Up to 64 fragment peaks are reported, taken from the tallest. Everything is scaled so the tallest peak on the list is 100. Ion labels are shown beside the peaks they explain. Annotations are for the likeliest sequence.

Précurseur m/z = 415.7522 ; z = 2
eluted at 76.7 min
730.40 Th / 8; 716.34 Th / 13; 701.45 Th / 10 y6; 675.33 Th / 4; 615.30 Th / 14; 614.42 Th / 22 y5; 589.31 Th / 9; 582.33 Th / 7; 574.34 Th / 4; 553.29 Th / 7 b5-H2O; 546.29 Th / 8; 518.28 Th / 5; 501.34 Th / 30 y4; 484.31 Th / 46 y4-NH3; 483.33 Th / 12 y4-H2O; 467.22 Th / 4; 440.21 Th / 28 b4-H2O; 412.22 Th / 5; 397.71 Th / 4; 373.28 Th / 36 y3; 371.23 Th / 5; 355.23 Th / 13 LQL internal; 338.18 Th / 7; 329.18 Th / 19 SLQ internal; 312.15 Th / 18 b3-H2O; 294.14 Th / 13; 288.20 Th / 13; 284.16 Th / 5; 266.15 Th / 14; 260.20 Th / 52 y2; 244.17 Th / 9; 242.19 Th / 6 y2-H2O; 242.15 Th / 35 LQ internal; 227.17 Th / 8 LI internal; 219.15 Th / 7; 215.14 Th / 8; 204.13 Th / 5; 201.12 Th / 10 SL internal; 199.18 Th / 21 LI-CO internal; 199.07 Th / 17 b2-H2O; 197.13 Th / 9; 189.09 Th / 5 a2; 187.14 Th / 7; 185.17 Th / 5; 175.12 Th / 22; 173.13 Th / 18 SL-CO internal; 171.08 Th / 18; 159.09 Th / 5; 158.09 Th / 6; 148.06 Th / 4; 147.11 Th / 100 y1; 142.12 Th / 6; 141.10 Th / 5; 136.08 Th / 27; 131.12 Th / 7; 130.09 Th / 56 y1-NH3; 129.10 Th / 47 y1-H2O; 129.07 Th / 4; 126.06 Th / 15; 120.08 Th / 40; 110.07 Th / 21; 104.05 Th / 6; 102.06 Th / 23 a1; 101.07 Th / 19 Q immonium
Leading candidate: ESLQLIK (prob. 0.99)
Mods: none; Molecular formula: C37H67N9O12; Monoisotopic mass: 829.4909 Da; Error: -1.3 ppm; Intensity explained: 63%; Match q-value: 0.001; Protein: Tyrosine-protein kinase Fyn (FYN, P06241); Location: 269-275; Organism: Homo sapiens; Neutral mass: 829.490 Da; Stretches of unproven order: none

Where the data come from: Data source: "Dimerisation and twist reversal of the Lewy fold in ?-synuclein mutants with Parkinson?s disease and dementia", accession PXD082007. Organism: Homo sapiens. Conditions of this sample: material: brain; extract: sarkosyl-insoluble fraction; clinical group: Parkinson's disease; method: label-free LC-MS/MS, Q Exactive Plus. Proteolytic enzyme: trypsin. Peptides were fragmented with HCD.